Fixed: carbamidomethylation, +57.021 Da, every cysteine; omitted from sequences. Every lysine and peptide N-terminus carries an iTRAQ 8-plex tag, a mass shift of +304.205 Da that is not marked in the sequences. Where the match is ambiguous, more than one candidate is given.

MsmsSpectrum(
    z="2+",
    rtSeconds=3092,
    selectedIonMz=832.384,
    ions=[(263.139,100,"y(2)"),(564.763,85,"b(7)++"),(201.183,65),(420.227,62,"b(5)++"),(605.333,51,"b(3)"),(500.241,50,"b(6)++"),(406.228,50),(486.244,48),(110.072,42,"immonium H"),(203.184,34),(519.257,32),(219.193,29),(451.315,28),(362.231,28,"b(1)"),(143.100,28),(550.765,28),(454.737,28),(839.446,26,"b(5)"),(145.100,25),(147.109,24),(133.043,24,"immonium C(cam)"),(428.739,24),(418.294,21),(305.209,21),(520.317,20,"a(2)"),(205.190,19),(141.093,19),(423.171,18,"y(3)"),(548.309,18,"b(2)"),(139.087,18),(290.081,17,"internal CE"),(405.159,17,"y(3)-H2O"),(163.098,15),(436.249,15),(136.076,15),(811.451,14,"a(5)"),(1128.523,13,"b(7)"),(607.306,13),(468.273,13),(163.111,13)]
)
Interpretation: GWGPHCEICPF (confidence 99%)
Modified residues: only the fixed ones
Formula: C68[13C]7H106N19[15N]O19S2
Calculated monoisotopic mass: 1662.7590 Da
Intensity explained: 48%
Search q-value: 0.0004
Taxon: Homo sapiens

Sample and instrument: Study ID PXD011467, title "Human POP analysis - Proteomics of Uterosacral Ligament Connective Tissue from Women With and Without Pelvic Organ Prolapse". The sample originates from Homo sapiens. Experimental condition: material: uterosacral ligament connective tissue. Protease: trypsin. Run on Q Exactive.